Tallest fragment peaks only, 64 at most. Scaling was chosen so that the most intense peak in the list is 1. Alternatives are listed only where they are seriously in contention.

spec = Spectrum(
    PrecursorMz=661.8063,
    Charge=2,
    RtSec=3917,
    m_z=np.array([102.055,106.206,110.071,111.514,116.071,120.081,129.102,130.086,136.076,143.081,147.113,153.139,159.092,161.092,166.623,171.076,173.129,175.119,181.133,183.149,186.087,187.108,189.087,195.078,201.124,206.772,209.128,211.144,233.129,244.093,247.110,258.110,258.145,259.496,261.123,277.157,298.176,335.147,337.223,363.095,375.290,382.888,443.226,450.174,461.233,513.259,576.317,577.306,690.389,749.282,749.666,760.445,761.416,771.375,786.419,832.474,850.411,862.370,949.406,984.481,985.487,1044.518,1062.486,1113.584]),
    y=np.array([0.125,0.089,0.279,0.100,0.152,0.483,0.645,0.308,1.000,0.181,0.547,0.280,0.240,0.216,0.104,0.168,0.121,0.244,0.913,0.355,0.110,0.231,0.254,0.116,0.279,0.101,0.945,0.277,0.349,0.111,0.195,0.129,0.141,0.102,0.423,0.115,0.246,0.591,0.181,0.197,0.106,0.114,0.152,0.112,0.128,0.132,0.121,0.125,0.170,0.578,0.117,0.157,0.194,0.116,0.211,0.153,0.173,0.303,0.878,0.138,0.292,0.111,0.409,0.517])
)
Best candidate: YPLSLSPDDC(cam)R (confidence 0.99)
PTMs: carbamidomethylation on C10
Mass error: +0.6 ppm
Backbone bonds with an ion: 7 of 10
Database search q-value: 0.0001
Neutral mass: 1321.598 Da
Peak annotations: 175.119 y1 | 335.147 y2 | 450.174 y3 | 749.282 y6 | 862.370 y7 | 949.406 y8 | 1062.486 y9 | 261.123 b2 | 461.233 b4 | 443.226 b4-H2O | 233.129 a2 | 298.176 PLS internal | 136.076 Imm-Y

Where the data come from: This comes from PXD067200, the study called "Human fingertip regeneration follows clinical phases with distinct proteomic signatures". The sample is from Homo sapiens. The sample: material: wound fluid; clinical group: fingertip amputation wound; treatment: silicone finger cap. Enzyme used for proteolysis: trypsin. Mass spectrometer used: Q Exactive HF.